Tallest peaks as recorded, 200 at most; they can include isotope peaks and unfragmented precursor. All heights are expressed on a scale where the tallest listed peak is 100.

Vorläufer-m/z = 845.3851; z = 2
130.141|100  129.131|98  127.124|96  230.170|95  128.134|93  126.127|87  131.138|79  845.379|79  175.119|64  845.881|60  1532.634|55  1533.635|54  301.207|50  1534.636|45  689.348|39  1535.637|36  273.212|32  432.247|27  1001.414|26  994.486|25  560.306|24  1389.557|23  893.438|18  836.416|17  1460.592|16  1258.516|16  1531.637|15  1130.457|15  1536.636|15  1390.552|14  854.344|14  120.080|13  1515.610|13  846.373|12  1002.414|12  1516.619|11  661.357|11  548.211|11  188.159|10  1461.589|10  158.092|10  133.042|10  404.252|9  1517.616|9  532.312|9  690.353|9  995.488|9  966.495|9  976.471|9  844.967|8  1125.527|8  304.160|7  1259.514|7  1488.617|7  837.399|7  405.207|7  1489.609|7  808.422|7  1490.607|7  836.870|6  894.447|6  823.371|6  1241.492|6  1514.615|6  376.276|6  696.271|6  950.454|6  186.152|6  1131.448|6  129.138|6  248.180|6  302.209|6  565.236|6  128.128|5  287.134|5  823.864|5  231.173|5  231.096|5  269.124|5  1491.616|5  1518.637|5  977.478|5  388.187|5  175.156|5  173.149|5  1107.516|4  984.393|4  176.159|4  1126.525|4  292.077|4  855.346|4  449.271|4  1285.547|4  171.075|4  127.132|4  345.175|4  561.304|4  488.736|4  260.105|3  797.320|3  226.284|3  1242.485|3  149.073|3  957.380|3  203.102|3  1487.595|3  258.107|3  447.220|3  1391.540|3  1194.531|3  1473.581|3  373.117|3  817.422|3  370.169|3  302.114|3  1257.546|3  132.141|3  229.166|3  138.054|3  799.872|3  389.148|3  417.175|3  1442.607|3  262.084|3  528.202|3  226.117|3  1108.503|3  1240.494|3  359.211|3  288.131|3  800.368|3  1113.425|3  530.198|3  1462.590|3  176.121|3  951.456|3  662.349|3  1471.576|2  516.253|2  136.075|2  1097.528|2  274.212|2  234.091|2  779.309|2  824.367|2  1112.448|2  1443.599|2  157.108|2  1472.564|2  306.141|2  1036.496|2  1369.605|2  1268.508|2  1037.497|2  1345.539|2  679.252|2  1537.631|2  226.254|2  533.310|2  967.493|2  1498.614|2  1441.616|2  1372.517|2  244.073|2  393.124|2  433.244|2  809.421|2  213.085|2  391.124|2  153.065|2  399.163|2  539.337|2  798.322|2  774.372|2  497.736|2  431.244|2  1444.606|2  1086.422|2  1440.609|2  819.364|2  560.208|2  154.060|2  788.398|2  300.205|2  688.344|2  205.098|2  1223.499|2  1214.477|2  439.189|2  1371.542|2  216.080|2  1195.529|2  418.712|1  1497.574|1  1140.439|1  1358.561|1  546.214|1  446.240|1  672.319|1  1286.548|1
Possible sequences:
1. [TMT6plex]-AMQEFGTMC[Carbamidomethyl]TER: confident
Molecular formula: C66[13C]4H113N18[15N]O23S3
Mass error: +2.0 ppm
Cleavages seen: 11 of 11
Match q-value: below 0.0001
Measured neutral mass: 1688.756 Da
Order not shown by the fragments: none
Fragment assignments: imm(F) = 120.080, reporter ion = 126.127, reporter ion = 127.124, reporter ion = 127.132, reporter ion = 128.128, reporter ion = 128.134, reporter ion = 129.131, reporter ion = 129.138, reporter ion = 130.141, reporter ion = 131.138, reporter ion isotope = 132.141, imm(C(cam)) = 133.042, y_1-H2O+ = 157.108, y_1-NH3+ = 158.092, y_1+ = 175.119, y_1+ isotope = 176.121, int. TE-CO = 203.102, int. FG = 205.098, int. TE-H2O = 213.085, cleaved tag = 230.170, int. TE = 231.096, cleaved tag isotope = 231.173, int. C[Carbamidomethyl]T-CO = 234.091, int. C[Carbamidomethyl]T-H2O = 244.073, int. QE = 258.107, int. MQ = 260.105, int. C[Carbamidomethyl]T = 262.084, a_1+ = 273.212, y_2-NH3+ = 287.134, int. FGT-H2O = 288.131, int. MC[Carbamidomethyl] = 292.077, b_1+ = 301.207, b_1+ isotope = 302.209, y_2+ = 304.160, int. FGT = 306.141, int. MQE = 389.148, int. TMC[Carbamidomethyl] = 393.124, y_6++ = 399.163, a_2+ = 404.252, y_3+ = 405.207, b_2+ = 432.247, a_3+ = 532.312, a_3+ isotope = 533.310, y_4-NH3+ = 548.211, b_3+ = 560.306, y_4+ = 565.236, a_4+ = 661.357, b_4-NH3+ = 672.319, y_5-NH3+ = 679.252, b_4+ = 689.348, b_4+ isotope = 690.353, y_6-H2O+ = 779.309, y_6+ = 797.320, y_6+ isotope = 798.322, a_5+ = 808.422, a_5+ isotope = 809.421, b_5+ = 836.416, parent-NH3++ = 836.870, parent++ = 845.379, parent++ isotope = 845.881, y_7+ = 854.344, y_7+ isotope = 855.346, b_6+ = 893.438, b_6+ isotope = 894.447, a_7+ = 966.495, a_7+ isotope = 967.493, b_7-H2O+ = 976.471, b_7-H2O+ isotope = 977.478, y_8-NH3+ = 984.393, b_7+ = 994.486, b_7+ isotope = 995.488, y_8+ = 1001.414, y_8+ isotope = 1002.414, a_8+ = 1097.528, b_8-H2O+ = 1107.516, b_8-NH3+ = 1108.503, y_9-H2O+ = 1112.448, y_9-NH3+ = 1113.425, b_8+ = 1125.527, b_8+ isotope = 1126.525, y_9+ = 1130.457, y_10-H2O+ = 1240.494, y_10-NH3+ = 1241.492, y_10+ = 1258.516, y_10+ isotope = 1259.514, b_9+ = 1285.547, b_9+ isotope = 1286.548, y_11-H2O+ = 1371.542, y_11-NH3+ = 1372.517, y_11+ = 1389.557, y_11+ isotope = 1390.552, b_11-NH3+ = 1498.614

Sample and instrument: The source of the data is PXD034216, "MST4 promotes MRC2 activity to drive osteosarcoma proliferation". Organism of origin: Homo sapiens. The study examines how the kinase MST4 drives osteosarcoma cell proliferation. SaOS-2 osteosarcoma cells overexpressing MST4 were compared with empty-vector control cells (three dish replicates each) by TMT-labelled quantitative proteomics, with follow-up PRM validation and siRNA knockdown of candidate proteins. The sample: strain: SaOS-2; material: osteosarcoma cells; tmt mix: MST4 overexpression and empty vector control, three replicates each. Enzymatic digestion was performed using trypsin. Precursors were fragmented using HCD; instrument: Orbitrap Fusion.